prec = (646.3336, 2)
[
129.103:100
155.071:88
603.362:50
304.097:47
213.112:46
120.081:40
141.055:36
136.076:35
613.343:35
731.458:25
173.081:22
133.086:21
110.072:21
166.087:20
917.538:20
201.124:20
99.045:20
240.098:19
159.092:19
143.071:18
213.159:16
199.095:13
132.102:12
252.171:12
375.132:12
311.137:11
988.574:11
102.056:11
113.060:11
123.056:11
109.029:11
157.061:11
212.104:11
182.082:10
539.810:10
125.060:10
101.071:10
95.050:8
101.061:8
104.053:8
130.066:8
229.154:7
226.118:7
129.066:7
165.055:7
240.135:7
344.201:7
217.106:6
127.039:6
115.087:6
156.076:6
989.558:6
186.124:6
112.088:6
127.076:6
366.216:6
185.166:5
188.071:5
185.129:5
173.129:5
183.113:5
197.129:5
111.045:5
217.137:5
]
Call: [Formyl]-QM[Oxidation]AWKPRLAF
Assignment confidence: 90%
Modifications: formylation on the N-terminus and oxidation on M2; Molecular formula: C60H90N16O14S; Precursor mass error: -1.3 ppm; Protein match: Alginate export domain-containing protein (NITMOv2_4425, A0A0K2GIM6); Residues: 403-412; Precursor neutral mass: 1290.653 Da
Labelled peaks:
mz,ion
101.071,imm Q
104.053,imm M
112.088,imm R-17
120.081,imm F
129.066,a1
157.061,b1
159.092,imm W
166.087,y1
240.098,b2-64
304.097,b2
311.137,b3-64
375.132,b3
603.362,y5
731.458,y6
917.538,y7
988.574,y8

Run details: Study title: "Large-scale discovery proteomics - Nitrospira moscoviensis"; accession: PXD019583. This sample is of Nitrospira moscoviensis origin. Recorded for this sample: strain: M-1; genome: NZ_CP011801.1; material: cells; medium: NOB mineral salts medium with nitrite; setting: membrane bioreactor, steady state; extract: membrane protein fraction (DDM solubilised). Protease: chymotrypsin. Spectra from Q Exactive.